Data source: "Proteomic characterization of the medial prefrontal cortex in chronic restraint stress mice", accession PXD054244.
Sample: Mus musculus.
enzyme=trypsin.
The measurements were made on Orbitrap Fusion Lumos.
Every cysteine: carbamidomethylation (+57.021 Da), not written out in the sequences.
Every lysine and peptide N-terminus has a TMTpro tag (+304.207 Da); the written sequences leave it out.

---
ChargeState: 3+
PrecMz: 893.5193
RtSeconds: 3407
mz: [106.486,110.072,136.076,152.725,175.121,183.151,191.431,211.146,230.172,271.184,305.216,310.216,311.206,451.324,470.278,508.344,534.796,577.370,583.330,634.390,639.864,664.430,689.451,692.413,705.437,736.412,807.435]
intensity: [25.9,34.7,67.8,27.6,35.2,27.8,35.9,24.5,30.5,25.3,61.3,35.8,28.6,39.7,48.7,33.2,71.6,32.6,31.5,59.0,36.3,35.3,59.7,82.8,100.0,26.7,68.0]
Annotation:
m/z 110.072: immonium H
m/z 136.076: immonium Y
m/z 183.151: internal PL-CO
m/z 211.146: internal PL
m/z 305.216: tag ion
m/z 310.216: internal PLV
m/z 451.324: y1
m/z 470.278: b6²⁺
m/z 534.796: b7²⁺
m/z 583.330: b8²⁺
m/z 634.390: b3
m/z 639.864: b9²⁺
m/z 692.413: y9-NH3²⁺
m/z 705.437: b4
Best hit: VVMAPHEPLVVFVDNYIK
P(correct): 90%
Next best: -
Mods: only the fixed ones; Error: +7.4 ppm; Source protein: Vacuolar protein sorting-associated protein 53 homolog (Vps53, Q8CCB4); Protein's organism: Mus musculus; Precursor neutral mass: 2677.536 Da